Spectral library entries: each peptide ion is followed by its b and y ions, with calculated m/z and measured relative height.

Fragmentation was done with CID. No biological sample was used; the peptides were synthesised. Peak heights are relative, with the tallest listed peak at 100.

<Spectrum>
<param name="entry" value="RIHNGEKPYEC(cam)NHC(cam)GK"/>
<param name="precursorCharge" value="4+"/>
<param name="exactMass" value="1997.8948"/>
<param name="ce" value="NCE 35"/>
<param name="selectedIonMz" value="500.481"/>
<mz_array>147.113 174.436 193.443 204.129 204.134 251.116 259.104 261.151 270.192 279.156 289.662 308.137 354.183 356.473 364.165 388.152 388.824 407.251 408.876 418.230 431.522 452.674 462.219 500.233 501.224 521.294 531.558 534.205 545.920 548.288 578.316 582.732 599.263 612.810 614.939 615.267 618.270 646.779 692.825 707.358 711.300 739.811 749.846 775.297 796.833 818.376 835.453 898.391 904.340 926.902 932.506 1067.403 1164.456</mz_array>
<intensity_array>2 3 2 12 12 6 1 21 13 5 9 2 24 5 20 32 9 37 12 14 9 22 11 2 1 14 35 10 19 24 14 100 23 52 24 24 51 15 16 35 6 18 15 10 11 8 6 1 10 1 1 1 2</intensity_array>
<label>"y1" "b4³⁺" "b5³⁺" "b3²⁺" "y2" "y4²⁺" "y6³⁺" "b4²⁺" "b2" "b7³⁺" "b5²⁺" "y5²⁺" "b6²⁺" "y8³⁺" "y3" "y6²⁺" "y9³⁺" "b3" "b10³⁺" "b7²⁺" "y10³⁺" "y7²⁺" "b11³⁺" "b12³⁺" "y4" "b4" "y13³⁺" "y8²⁺" "b13³⁺" "b9²⁺" "b5" "y9²⁺" "b14³⁺" "b10²⁺" "y15³⁺" "y5" "b15³⁺" "y10²⁺" "b11²⁺" "b6" "y11²⁺" "y12²⁺" "b12²⁺" "y6" "y13²⁺" "b13²⁺" "b7" "b14²⁺" "y7" "b15²⁺" "b8" "y8" "y9"</label>
</Spectrum>

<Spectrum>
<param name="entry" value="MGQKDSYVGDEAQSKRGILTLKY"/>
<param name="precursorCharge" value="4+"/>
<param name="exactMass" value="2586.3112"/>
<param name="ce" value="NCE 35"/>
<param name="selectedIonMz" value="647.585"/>
<mz_array>182.081 189.069 212.134 223.115 310.176 317.128 319.200 324.145 364.569 375.742 393.580 404.252 405.676 436.266 445.223 455.210 482.303 502.959 524.308 541.235 541.302 542.247 546.350 560.250 560.309 589.866 605.756 613.288 637.392 641.274 647.686 653.896 676.697 689.414 705.304 722.360 748.820 750.476 753.936 757.737 760.055 800.424 802.753 807.497 810.345 811.449 812.867 819.431 839.960 889.494 890.918 909.413 919.429 963.599 966.435 971.026 975.971 1014.542 1032.513 1072.055 1081.462 1091.693 1136.103 1139.578 1178.726 1210.505 1281.542 1306.784 1409.600 1496.632</mz_array>
<intensity_array>1 1 1 1 2 1 1 1 1 1 1 1 2 1 1 3 3 5 1 6 6 2 1 11 11 5 2 1 2 1 1 3 2 13 2 2 2 11 11 5 11 3 47 2 26 26 8 17 100 17 8 8 1 1 2 1 1 1 1 2 3 1 1 2 1 1 1 1 1 1</intensity_array>
<label>"y1" "b2" "y3²⁺" "b4²⁺" "y2" "b3" "y5²⁺" "b6²⁺" "y9³⁺" "y6²⁺" "y10³⁺" "y7²⁺" "b7²⁺" "y11³⁺" "b4" "b8²⁺" "y8²⁺" "y13³⁺" "y4" "b10²⁺" "y14³⁺" "b15³⁺" "y9²⁺" "b5" "y15³⁺" "y10²⁺" "b11²⁺" "b17³⁺" "y5" "b12²⁺" "y17³⁺" "y11²⁺" "y18³⁺" "y12²⁺" "b13²⁺" "b20³⁺" "b14²⁺" "y6" "y13²⁺" "y20³⁺" "b21³⁺" "y21³⁺" "b22³⁺" "y7" "b7" "y14²⁺" "b15²⁺" "y22³⁺" "y15²⁺" "y16²⁺" "b16²⁺" "b8" "b17²⁺" "y8" "b9" "y17²⁺" "b18²⁺" "y18²⁺" "b19²⁺" "y19²⁺" "b10" "y9" "y20²⁺" "b21²⁺" "y10" "b11" "b12" "y11" "b13" "b14"</label>
</Spectrum>

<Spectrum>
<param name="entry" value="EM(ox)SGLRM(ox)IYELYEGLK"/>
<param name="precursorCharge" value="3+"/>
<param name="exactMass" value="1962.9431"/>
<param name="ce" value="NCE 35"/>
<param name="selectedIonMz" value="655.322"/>
<mz_array>260.197 277.085 305.166 317.218 361.708 364.117 421.139 426.229 446.261 475.725 507.761 534.223 557.257 564.303 609.324 621.778 678.320 690.324 715.871 722.408 759.852 772.413 824.373 844.440 851.451 909.426 950.443 1014.514 1113.507 1127.598 1274.634 1355.633 1687.872</mz_array>
<intensity_array>5 7 1 11 5 2 5 7 18 10 41 11 15 14 76 12 7 6 23 72 2 10 4 79 100 8 2 66 1 4 1 1 1</intensity_array>
<label>"y2" "b2" "y5²⁺" "y3" "y6²⁺" "b3" "b4" "y7²⁺" "y4" "b8²⁺" "y8²⁺" "b5" "b9²⁺" "y9²⁺" "y5" "b10²⁺" "b11²⁺" "b6" "y11²⁺" "y6" "b12²⁺" "y12²⁺" "b13²⁺" "y14²⁺" "y7" "b15²⁺" "b8" "y8" "b9" "y9" "y10" "b11" "y14"</label>
</Spectrum>

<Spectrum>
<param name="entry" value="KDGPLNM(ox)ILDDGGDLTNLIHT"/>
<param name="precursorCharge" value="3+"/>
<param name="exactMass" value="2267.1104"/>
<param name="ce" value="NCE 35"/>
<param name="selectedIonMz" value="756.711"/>
<mz_array>242.150 244.129 256.147 257.124 299.171 301.151 313.169 349.695 370.208 386.687 398.203 406.237 443.229 463.751 483.293 492.261 499.771 511.287 520.772 557.284 578.286 597.336 614.798 625.330 635.799 643.308 671.819 692.341 698.383 729.332 772.366 785.875 811.467 822.401 836.398 879.422 885.450 893.420 926.494 935.964 949.962 983.516 984.491 998.534 1006.504 1013.002 1040.537 1075.033 1113.561 1155.564 1228.588 1270.591 1285.609 1342.631 1383.675 1457.658 1496.759 1570.742 1671.789</mz_array>
<intensity_array>1 1 1 12 1 1 1 1 10 2 1 5 3 1 14 3 5 11 2 9 5 41 24 7 6 14 20 14 100 90 15 50 36 7 30 7 24 19 19 3 36 19 13 28 42 3 17 3 8 10 5 16 2 2 3 3 1 1 1</intensity_array>
<label>"y4²⁺" "b2" "b5²⁺" "y2" "y5²⁺" "b3" "b6²⁺" "y6²⁺" "y3" "b7²⁺" "b4" "y7²⁺" "b8²⁺" "y8²⁺" "y4" "y9²⁺" "b9²⁺" "b5" "y10²⁺" "b10²⁺" "y11²⁺" "y5" "b11²⁺" "b6" "y12²⁺" "b12²⁺" "b13²⁺" "y13²⁺" "y6" "b14²⁺" "b7" "b15²⁺" "y7" "y15²⁺" "b16²⁺" "y16²⁺" "b8" "b17²⁺" "y8" "y17²⁺" "b18²⁺" "y9" "y18²⁺" "b9" "b19²⁺" "y19²⁺" "y10" "b20²⁺" "b10" "y11" "b11" "y12" "b12" "b13" "y13" "b14" "y14" "b15" "b16"</label>
</Spectrum>

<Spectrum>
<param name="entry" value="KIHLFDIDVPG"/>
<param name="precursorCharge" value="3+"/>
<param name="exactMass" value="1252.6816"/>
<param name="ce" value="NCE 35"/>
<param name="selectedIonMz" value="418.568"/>
<mz_array>173.092 190.126 242.186 246.668 272.160 320.202 377.716 379.245 387.187 434.258 491.771 492.329 500.271 506.759 541.306 563.301 615.298 639.398 754.425 762.367 867.509 982.536 1081.604</mz_array>
<intensity_array>89 1 1 1 2 1 1 1 1 2 20 15 1 1 100 1 1 1 1 1 1 3 1</intensity_array>
<label>"y2" "b3²⁺" "b2" "b4²⁺" "y3" "b5²⁺" "b6²⁺" "b3" "y4" "b7²⁺" "b8²⁺" "b4" "y5" "y9²⁺" "b9²⁺" "y10²⁺" "y6" "b5" "b6" "y7" "b7" "b8" "b9"</label>
</Spectrum>